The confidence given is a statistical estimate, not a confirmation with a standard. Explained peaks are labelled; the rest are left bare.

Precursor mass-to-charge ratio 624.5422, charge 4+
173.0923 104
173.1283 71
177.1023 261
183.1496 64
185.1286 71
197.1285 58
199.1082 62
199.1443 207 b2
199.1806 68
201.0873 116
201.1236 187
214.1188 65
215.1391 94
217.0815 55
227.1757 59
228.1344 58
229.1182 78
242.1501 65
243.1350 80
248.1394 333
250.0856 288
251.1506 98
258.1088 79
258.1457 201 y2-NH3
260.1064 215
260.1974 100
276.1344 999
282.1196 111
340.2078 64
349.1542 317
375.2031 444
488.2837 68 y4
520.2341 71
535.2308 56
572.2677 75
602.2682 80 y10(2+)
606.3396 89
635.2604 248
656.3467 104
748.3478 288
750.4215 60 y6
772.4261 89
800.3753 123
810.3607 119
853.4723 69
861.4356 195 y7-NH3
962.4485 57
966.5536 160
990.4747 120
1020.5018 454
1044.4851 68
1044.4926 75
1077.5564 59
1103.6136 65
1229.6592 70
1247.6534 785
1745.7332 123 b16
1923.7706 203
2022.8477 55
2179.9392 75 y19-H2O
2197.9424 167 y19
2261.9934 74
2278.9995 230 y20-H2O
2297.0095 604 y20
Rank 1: VVVGEHNLSQNDGTEQYVNVQK, carrying a calcium ion in place of two protons (+37.947 Da) at an undetermined site - 40%

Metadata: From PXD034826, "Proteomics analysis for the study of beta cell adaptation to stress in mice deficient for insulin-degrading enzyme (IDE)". Material from Mus musculus was analysed. The sample: strain: NOD; material: pancreatic islets. The proteins had been digested by trypsin. Source instrument: timsTOF. Fragment m/z values are singly charged equivalents where a charge could be assigned, and as recorded otherwise.